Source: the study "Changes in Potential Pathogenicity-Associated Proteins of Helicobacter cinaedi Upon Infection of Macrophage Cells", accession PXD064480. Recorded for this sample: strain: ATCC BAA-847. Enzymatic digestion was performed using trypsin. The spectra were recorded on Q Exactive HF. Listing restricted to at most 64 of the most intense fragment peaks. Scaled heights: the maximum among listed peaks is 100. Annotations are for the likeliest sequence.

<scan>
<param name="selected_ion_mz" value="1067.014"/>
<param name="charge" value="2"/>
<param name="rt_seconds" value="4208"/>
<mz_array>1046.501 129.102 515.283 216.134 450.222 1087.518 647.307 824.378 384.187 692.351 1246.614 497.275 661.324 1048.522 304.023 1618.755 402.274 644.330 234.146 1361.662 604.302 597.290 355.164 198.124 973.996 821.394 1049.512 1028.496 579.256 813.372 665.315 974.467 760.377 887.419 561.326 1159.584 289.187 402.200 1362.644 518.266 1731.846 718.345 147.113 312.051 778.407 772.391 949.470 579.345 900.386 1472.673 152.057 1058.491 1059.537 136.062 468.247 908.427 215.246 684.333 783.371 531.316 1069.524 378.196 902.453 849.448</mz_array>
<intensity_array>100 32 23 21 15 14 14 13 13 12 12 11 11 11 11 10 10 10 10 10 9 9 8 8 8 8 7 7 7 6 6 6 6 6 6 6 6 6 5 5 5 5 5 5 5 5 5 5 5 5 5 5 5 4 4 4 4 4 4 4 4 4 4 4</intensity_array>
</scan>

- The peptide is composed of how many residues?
  19 residues long.

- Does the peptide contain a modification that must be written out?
  Nope.

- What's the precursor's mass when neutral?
  Result 2132.013 Da; calc: (m/z − 1.00728) × 2.

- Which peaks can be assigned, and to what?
  147.113 -> y1 +K, 234.146 -> y2 +S, 450.222 -> y4 +SE, 579.256 -> y5 +E, 692.351 -> y6 +L, 821.394 -> y7 +E, 949.470 -> y8 +Q, 1046.501 -> y9 +P, 1159.584 -> y10 +I, 1246.614 -> y11 +S, 1361.662 -> y12 +D, 1618.755 -> y14 +EQ, 1731.846 -> y15 +I, 973.996 -> y17++ +SK, 402.200 -> b4, 515.283 -> b5 +I, 644.330 -> b6 +E, 772.391 -> b7 +Q, 887.419 -> b8 +D, 974.467 -> b9 +S, 1087.518 -> b10 +I, 129.102 -> y1-H2O, 216.134 -> y2-H2O, 1028.496 -> y9-H2O, 1472.673 -> y13-NH3, 384.187 -> b4-H2O, 497.275 -> b5-H2O, 1069.524 -> b10-H2O, 1059.537 -> a10, 1058.491 -> p-NH3++, 355.164 -> int. PQE, 468.247 -> int. IPQE, 597.290 -> int. PQELE

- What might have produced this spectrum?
  ADSKIEQDSIPQELESESK - 0.99